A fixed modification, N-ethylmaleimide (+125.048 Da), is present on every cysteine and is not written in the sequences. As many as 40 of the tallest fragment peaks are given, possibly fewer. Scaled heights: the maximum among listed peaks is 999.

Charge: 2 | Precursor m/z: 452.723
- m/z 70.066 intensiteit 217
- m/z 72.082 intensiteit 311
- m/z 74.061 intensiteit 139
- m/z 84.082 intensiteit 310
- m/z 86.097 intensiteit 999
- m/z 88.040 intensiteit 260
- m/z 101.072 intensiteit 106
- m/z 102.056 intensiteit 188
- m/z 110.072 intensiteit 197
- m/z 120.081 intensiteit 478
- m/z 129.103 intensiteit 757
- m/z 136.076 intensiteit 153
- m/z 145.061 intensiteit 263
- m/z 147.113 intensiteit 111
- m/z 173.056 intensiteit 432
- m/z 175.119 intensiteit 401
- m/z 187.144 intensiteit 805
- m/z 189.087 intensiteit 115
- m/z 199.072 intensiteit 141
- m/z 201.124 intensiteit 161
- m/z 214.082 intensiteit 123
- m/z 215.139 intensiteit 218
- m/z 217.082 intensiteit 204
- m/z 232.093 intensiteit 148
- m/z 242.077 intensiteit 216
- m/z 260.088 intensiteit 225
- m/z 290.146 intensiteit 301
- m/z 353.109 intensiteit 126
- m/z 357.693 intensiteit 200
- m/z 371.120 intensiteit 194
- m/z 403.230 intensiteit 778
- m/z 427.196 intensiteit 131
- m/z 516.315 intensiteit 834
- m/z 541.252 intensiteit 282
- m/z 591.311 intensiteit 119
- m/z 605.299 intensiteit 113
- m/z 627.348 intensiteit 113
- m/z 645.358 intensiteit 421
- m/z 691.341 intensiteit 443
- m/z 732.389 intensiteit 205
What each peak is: 86.097 is immonium L/I, 516.315 is y4, 403.230 is y3, 173.056 is b2, 645.358 is y5, 175.119 is y1, 290.146 is y2, 145.061 is a2, 88.040 is a1, 260.088 is b3, 242.077 is b3-H2O, 732.389 is y6, 217.082 is int(SE), 357.693 is y6-H2O^2, 371.120 is b4-H2O, 102.056 is immonium E, 232.093 is a3, 199.072 is int(SE-H2O), 189.087 is int(SE-CO), 627.348 is y5-H2O
Call: DGSELLDR
How sure: 99%
Modifications: none; Molecular formula: C36H61N11O16; Monoisotopic mass: 903.4298 Da; Share of listed intensity explained: 56%; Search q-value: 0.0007; Neutral mass: 903.431 Da

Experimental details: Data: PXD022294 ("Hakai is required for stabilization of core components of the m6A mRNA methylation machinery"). Organism: Drosophila melanogaster. Sample conditions: strain: S2R+; material: cells; silac mix: Hakai knockdown (heavy) vs lacZ control knockdown (light), forward. Peptides were produced with trypsin as the protease. Spectra were acquired by HCD fragmentation; the instrument was Q Exactive Plus.